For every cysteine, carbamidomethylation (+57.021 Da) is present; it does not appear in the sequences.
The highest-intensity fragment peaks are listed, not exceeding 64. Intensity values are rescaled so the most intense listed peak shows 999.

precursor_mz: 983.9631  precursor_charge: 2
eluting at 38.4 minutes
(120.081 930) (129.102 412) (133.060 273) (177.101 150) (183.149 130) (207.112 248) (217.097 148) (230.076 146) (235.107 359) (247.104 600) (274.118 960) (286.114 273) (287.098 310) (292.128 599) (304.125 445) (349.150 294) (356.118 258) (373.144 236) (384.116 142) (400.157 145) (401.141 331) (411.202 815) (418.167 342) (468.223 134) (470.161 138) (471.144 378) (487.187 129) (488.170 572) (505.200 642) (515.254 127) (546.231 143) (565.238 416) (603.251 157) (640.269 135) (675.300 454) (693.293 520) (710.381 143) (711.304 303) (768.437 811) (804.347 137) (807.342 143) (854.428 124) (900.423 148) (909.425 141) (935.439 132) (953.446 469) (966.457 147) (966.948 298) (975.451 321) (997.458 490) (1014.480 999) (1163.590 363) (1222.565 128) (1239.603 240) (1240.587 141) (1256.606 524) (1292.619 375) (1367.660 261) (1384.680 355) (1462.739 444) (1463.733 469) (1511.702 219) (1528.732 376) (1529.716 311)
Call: FSGFGSGAGGKPLEGLSNGNN, 99%
Mods: none | Molecular formula: C84H127N25O30 | Intensity explained: 76% | Protein match: Nuclear pore complex protein Nup50 (NUP50, Q9UKX7) | Location: 73-93 | Species: Homo sapiens | Observed mass: 1965.912 Da
Fragment annotation: 133.060 -> y1 | 247.104 -> y2 | 304.125 -> y3 | 418.167 -> y4 | 505.200 -> y5 | 675.300 -> y7 | 804.347 -> y8 | 1014.480 -> y10 | 1256.606 -> y13 | 1384.680 -> y15 | 1528.732 -> y17 | 235.107 -> b2 | 292.128 -> b3 | 640.269 -> b7 | 711.304 -> b8 | 953.446 -> b11 | 1163.590 -> b13 | 1292.619 -> b14 | 1462.739 -> b16 | 230.076 -> y2-NH3 | 286.114 -> y3-H2O | 287.098 -> y3-NH3 | 400.157 -> y4-H2O | 401.141 -> y4-NH3 | 487.187 -> y5-H2O | 488.170 -> y5-NH3 | 997.458 -> y10-NH3 | 1239.603 -> y13-NH3 | 1367.660 -> y15-NH3 | 1511.702 -> y17-NH3 | 217.097 -> b2-H2O | 274.118 -> b3-H2O | 565.238 -> b6-H2O | 693.293 -> b8-H2O | 807.342 -> b10-H2O | 935.439 -> b11-H2O | 468.223 -> b11-H2O 2+ | 909.425 -> b20-NH3 2+ | 207.112 -> a2 | 975.451 -> precursor-NH3 2+ | 349.150 -> int(SGFG) | 373.144 -> int(SNGN) | 120.081 -> Imm-F | 1463.733 -> b16 iso1

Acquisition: Biological source: Homo sapiens. MS2 fragmentation method: HCD.